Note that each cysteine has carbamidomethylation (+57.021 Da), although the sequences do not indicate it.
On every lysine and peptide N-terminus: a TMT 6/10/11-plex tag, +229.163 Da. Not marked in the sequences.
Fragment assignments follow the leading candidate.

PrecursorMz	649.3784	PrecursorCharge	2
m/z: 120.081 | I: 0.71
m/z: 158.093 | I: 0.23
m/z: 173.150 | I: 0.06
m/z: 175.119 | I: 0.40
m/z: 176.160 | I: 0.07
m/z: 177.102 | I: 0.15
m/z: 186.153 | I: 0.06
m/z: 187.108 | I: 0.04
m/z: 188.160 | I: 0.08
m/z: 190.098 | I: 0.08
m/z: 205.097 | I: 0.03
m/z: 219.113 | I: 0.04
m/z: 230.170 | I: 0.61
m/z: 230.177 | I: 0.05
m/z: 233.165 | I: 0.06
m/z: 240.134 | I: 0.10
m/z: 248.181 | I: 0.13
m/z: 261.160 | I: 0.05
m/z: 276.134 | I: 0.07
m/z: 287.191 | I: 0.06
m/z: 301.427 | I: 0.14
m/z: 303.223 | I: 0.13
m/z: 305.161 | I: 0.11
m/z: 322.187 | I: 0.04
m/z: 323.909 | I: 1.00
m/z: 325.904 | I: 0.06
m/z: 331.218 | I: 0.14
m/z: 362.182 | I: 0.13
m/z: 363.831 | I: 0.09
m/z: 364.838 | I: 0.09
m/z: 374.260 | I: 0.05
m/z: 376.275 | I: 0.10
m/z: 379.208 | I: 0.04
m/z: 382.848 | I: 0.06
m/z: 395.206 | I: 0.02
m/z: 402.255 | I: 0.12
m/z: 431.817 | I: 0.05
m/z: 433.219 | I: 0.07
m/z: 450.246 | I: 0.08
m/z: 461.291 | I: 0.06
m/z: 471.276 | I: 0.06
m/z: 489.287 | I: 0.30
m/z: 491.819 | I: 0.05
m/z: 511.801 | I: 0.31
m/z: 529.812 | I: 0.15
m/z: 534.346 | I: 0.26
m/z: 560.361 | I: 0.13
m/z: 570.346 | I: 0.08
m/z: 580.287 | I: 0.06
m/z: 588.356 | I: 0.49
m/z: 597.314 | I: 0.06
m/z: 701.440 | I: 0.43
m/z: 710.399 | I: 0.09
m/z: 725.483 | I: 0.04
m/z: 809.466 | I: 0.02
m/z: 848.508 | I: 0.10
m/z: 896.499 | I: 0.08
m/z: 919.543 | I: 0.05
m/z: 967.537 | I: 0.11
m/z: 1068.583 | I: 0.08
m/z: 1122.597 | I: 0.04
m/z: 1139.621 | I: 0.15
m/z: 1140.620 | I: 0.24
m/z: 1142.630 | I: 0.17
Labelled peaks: 175.119 y1 | 322.187 y2 | 379.208 y3 | 450.246 y4 | 597.314 y5 | 710.399 y6 | 809.466 y7 | 896.499 y8 | 967.537 y9 | 331.218 b1 | 402.255 b2 | 489.287 b3 | 588.356 b4 | 701.440 b5 | 848.508 b6 | 919.543 b7 | 158.093 y1-NH3 | 305.161 y2-NH3 | 362.182 y3-NH3 | 433.219 y4-NH3 | 580.287 y5-NH3 | 471.276 b3-H2O | 570.346 b4-H2O | 303.223 a1 | 374.260 a2 | 461.291 a3 | 560.361 a4 | 177.102 internal GF-CO | 187.108 internal SV | 205.097 internal GF | 219.113 internal FA | 233.165 internal LF-CO | 261.160 internal LF | 276.134 internal FAG | 120.081 imm F | 230.170 tag ion
Proposed sequence: TASVLFAGFR
Match confidence: almost certain, 99%
Modifications: only the fixed ones
Matched intensity: 59%
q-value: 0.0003
Measured neutral mass: 1296.742 Da

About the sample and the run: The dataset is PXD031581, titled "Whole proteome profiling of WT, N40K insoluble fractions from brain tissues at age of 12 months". Biological source: Mus musculus. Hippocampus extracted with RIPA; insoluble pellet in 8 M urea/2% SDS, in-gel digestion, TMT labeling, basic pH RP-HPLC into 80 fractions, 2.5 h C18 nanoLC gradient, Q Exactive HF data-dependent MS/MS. Sample conditions: run type: fraction series; material: hippocampus; time: 12 months of age; extract: RIPA-insoluble fraction (8 M urea, 2% SDS); tmt mix: wild type and N40K transgenic; fraction: 34. Protease: trypsin. Precursors were fragmented using HCD; instrument: Q Exactive HF.